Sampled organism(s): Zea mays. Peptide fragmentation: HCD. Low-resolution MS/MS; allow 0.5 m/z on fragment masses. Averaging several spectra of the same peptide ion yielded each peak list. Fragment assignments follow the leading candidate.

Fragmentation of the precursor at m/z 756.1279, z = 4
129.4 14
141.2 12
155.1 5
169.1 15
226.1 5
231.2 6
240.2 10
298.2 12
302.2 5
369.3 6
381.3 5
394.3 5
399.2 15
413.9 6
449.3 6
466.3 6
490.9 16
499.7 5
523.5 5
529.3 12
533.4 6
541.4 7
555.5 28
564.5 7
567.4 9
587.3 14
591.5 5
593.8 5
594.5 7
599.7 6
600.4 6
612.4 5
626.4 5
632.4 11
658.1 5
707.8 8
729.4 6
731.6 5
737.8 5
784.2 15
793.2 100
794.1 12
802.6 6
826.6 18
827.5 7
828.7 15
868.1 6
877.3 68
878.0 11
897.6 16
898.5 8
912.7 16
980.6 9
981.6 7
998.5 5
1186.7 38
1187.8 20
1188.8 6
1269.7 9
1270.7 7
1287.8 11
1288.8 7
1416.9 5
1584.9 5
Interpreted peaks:
240.2,b2-H2O
369.3,b3-H2O
413.9,b8++
449.3,b9++
529.3,y15+++
533.4,y4
555.5,b11-H2O++
564.5,b11++
587.3,b5
632.4,y5
731.6,y6
784.2,y15-H2O++
793.2,y15++
802.6,y7
826.6,b8
827.5,b8 13C
828.7,y16++
877.3,y17++
897.6,b9
898.5,b9 13C
912.7,y18++
980.6,b10-H2O
998.5,b10
1186.7,y11
1187.8,y11 13C
1269.7,b13 or y12-H2O
1287.8,y12
1288.8,y12 13C
1416.9,y13
1584.9,y15
Sequences that fit:
#1 KEEAEPAAATEAAPAPAETPSEAAVVEEKK | 99%
Formula: C129H209N33O50; Monoisotopic mass: 3020.4826 Da; Matched intensity: 65%; Backbone bonds with an ion: 16 of 29; Residues the ladder does not order: K1-E5, P6-A8, P16-A17, P20-A23, E27-K30